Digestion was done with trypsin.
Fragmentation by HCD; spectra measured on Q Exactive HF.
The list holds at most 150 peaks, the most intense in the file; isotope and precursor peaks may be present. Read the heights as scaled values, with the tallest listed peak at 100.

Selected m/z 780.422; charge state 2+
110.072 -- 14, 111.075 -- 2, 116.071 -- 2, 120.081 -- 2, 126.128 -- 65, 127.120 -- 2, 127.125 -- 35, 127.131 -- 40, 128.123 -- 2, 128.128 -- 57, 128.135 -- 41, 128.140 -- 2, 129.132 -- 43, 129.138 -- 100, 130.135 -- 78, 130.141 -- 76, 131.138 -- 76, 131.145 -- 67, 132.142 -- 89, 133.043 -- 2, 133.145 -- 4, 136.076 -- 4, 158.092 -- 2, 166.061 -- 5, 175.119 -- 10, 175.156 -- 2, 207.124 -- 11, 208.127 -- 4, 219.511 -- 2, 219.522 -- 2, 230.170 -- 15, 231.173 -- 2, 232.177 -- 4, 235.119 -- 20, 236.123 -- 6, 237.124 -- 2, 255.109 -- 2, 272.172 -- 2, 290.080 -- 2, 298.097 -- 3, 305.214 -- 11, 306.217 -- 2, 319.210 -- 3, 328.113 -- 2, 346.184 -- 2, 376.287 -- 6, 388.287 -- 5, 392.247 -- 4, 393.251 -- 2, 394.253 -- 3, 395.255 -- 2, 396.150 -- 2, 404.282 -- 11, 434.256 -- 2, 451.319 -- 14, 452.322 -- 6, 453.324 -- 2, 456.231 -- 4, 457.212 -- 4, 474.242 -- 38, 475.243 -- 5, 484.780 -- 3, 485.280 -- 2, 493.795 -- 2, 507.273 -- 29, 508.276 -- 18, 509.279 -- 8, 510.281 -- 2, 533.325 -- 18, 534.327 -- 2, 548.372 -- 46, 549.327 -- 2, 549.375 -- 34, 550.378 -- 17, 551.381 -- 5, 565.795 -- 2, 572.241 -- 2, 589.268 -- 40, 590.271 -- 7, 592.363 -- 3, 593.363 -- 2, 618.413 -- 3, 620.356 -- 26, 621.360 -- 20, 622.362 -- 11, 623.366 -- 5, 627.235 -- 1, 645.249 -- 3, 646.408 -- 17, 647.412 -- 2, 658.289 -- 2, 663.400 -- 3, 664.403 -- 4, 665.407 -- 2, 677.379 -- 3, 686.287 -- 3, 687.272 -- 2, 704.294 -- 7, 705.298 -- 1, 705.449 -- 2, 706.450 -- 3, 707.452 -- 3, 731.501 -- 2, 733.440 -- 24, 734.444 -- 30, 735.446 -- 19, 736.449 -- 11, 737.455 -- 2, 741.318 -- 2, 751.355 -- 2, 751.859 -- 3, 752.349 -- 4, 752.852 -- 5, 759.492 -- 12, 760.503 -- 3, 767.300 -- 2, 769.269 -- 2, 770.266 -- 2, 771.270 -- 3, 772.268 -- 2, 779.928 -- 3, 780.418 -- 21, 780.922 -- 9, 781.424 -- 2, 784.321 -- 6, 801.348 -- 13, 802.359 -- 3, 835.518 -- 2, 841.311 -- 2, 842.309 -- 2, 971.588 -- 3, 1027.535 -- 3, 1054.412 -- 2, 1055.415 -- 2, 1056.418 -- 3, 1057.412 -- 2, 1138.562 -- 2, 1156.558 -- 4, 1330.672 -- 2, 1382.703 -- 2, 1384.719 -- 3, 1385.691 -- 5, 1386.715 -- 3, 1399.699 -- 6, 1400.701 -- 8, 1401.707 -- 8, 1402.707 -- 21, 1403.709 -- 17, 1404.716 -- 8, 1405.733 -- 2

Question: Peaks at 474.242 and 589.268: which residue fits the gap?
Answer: The difference is 115.026, which corresponds to aspartate (D), residue mass 115.027.

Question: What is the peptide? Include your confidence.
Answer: (+304.21)-VEIIPN(+0.98)DQGNR
Conf.: 99%

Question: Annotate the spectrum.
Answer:
| m/z | ion |
|---|---|
| 126.128 | reporter |
| 127.120 | reporter |
| 127.125 | reporter |
| 127.131 | reporter |
| 128.123 | reporter |
| 128.128 | reporter |
| 128.135 | reporter |
| 128.140 | reporter |
| 129.132 | reporter |
| 129.138 | reporter |
| 130.135 | reporter |
| 130.141 | reporter |
| 131.138 | reporter |
| 131.145 | reporter |
| 132.142 | reporter |
| 133.145 | reporter |
| 158.092 | y1-NH3 |
| 175.119 | y1 |
| 305.214 | cleaved tag |
| 306.217 | cleaved tag isotope |
| 328.113 | PN(+0.98)D internal |
| 346.184 | y3 |
| 376.287 | a1 |
| 404.282 | b1 |
| 456.231 | y4-H2O |
| 457.212 | y4-NH3 |
| 474.242 | y4 |
| 475.243 | y4 isotope |
| 533.325 | b2 |
| 534.327 | b2 isotope |
| 572.241 | y5-NH3 |
| 589.268 | y5 |
| 590.271 | y5 isotope |
| 618.413 | a3 |
| 627.235 | PN(+0.98)DQGN internal |
| 646.408 | b3 |
| 647.412 | b3 isotope |
| 686.287 | y6-H2O |
| 687.272 | y6-NH3 |
| 704.294 | y6 |
| 705.298 | y6 isotope |
| 731.501 | a4 |
| 759.492 | b4 |
| 780.418 | p 2+ |
| 780.922 | p 2+ isotope |
| 781.424 | p 2+ 2nd isotope |
| 784.321 | y7-NH3 |
| 801.348 | y7 |
| 1156.558 | y10 |

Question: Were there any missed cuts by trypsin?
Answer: Zero.

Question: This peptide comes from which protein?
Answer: Heat shock 70 kDa protein 5 (HSP70-5, Q9S9N1), residues 28 to 38; number of other genes with the same peptide: 1.

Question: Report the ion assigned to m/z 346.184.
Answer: You are looking at y3 at m/z 346.184, which corresponds to the last 3 residues (GNR), charge 1+.

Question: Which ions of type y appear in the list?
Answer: y1, y3, y4, y5, y6, y7 and y10.